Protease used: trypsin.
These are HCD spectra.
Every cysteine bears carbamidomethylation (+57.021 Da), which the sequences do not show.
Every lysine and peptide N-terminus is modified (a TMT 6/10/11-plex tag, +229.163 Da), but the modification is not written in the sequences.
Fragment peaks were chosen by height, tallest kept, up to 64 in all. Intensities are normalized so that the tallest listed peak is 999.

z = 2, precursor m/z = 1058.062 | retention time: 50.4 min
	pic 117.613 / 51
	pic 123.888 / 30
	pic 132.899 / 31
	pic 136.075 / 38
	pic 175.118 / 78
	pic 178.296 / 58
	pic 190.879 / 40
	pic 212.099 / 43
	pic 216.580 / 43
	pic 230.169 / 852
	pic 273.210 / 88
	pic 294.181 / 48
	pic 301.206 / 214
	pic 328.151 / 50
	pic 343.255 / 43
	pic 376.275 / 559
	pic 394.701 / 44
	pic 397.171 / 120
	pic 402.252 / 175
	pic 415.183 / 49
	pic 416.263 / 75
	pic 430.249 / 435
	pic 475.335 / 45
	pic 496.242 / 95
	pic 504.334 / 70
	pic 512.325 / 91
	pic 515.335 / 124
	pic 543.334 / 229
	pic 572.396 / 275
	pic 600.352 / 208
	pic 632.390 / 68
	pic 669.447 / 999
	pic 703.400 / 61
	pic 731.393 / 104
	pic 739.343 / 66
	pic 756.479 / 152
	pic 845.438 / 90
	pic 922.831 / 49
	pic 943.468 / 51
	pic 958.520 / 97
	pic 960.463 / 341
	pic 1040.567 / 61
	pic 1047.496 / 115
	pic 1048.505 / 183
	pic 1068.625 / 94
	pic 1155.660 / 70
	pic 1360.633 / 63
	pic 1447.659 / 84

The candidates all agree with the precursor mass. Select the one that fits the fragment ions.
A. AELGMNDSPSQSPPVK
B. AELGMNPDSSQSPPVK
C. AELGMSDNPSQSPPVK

A - AELGMNDSPSQSPPVK.

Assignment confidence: near certain, 99%
Ions assigned: tag ion = 230.169, a1 = 273.210, internal PPV = 294.181, b1 = 301.206, y1 = 376.275, a2 = 402.252, b2 = 430.249, a3 = 515.335, b3 = 543.334, y3 = 572.396, b4 = 600.352, y4 = 669.447, a5 = 703.400, b5 = 731.393, y5 = 756.479, b6 = 845.438, b7 = 960.463, b8 = 1047.496, y8 = 1068.625, y9 = 1155.660